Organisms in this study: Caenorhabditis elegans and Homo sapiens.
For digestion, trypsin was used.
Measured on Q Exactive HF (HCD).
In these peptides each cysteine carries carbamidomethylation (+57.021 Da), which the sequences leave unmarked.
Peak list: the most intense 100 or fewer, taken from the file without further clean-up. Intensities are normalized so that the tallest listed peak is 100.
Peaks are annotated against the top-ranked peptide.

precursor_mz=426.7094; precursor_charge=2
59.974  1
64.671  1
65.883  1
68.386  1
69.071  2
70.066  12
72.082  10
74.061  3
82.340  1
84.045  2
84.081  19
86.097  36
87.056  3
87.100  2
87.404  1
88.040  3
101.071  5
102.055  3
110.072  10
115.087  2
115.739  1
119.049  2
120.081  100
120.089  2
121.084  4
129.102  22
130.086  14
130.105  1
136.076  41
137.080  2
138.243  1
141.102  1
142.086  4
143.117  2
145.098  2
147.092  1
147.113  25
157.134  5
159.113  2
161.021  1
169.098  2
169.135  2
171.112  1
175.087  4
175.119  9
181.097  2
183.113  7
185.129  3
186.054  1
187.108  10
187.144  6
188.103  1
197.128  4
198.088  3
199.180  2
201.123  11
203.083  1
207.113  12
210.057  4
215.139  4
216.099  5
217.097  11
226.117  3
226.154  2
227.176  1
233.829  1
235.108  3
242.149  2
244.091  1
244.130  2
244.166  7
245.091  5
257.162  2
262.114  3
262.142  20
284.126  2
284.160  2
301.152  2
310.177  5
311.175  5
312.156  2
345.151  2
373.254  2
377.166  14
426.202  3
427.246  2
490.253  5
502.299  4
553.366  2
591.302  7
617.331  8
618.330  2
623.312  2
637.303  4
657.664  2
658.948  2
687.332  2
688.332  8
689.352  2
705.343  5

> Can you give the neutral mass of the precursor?
The expression (m/z − 1.00728) × 2 evaluates to 851.404 Da.

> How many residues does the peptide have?
7 residues long.

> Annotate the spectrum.
147.113 is y(1) +K | 262.142 is y(2) +D | 377.166 is y(3) +D | 490.253 is y(4) +L | 591.302 is y(5) +T | 705.343 is y(6) +N | 262.114 is b(2) +FN | 129.102 is y(1)-H2O | 130.086 is y(1)-NH3 | 244.130 is y(2)-H2O | 687.332 is y(6)-H2O | 245.091 is b(2)-NH3 | 345.151 is b(3)-H2O | 187.144 is int(TL-CO) | 188.103 is int(NT-CO) | 197.128 is int(TL-H2O) | 198.088 is int(NT-H2O) | 215.139 is int(TL) | 216.099 is int(NT) | 74.061 is imm T | 84.081 is imm K-NH3 | 86.097 is imm L/I | 87.056 is imm N | 88.040 is imm D | 120.081 is imm F | 87.100 is imm L/I 13C | 121.084 is imm F 13C | 130.105 is y(1)-H2O 13C

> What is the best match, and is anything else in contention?
1. FNTLDDK [99%]